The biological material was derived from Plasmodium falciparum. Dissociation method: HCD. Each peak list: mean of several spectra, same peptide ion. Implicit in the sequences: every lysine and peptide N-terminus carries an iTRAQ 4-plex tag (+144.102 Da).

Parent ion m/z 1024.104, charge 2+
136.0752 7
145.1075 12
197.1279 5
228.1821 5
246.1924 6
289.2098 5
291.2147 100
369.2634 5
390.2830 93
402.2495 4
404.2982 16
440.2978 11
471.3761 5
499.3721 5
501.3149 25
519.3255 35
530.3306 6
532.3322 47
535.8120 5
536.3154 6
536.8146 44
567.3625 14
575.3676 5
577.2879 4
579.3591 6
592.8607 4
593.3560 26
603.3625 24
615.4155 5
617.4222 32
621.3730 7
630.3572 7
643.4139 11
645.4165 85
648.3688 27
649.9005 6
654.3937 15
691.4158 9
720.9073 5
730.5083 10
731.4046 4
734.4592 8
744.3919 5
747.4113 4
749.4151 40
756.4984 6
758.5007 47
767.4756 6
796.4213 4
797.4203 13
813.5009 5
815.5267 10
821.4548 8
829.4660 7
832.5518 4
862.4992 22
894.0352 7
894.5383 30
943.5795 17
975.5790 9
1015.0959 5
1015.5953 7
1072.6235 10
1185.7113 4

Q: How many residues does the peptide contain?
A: Number of residues: 14.

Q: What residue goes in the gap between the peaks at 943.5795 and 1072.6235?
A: Taking the difference yields 129.0440, in agreement with glutamate (E), residue mass 129.0426.

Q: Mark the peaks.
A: 291.2147 [y1+ +K]; 390.2830 [y2+ +V]; 519.3255 [y3+ +E]; 648.3688 [y4+ +E]; 749.4151 [y5+ +T]; 862.4992 [y6+ +I]; 975.5790 [y7+ +I]; 894.5383 [y13++]; 532.3322 [b2+ +DK]; 645.4165 [b3+ +L]; 758.5007 [b4+ +I]; 815.5267 [b5+ +G]; 943.5795 [b6+ +Q]; 1072.6235 [b7+ +E]; 536.8146 [b7++]; 1185.7113 [b8+ +I]; 593.3560 [b8++]; 649.9005 [b9++ +I]; 829.4660 [b12++ +TEE]; 501.3149 [y3-H2O+]; 630.3572 [y4-H2O+]; 731.4046 [y5-H2O+]; 691.4158 [b10-H2O++]; 617.4222 [a3+]; 730.5083 [a4+]; 1015.0959 [precursor-H2O++]; 1015.5953 [precursor-NH3++]; 499.3721 [int. KLI]; 145.1075 [cleaved tag]

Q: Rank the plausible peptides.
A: DKLIGQEIITEEVK (prob. 0.99)

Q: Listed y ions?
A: y1, y2, y3, y4, y5, y6, y7 and y13.

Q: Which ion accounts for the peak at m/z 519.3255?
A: That peak, m/z 519.3255, is y3+: the last 3 residues (EVK), charge 1+.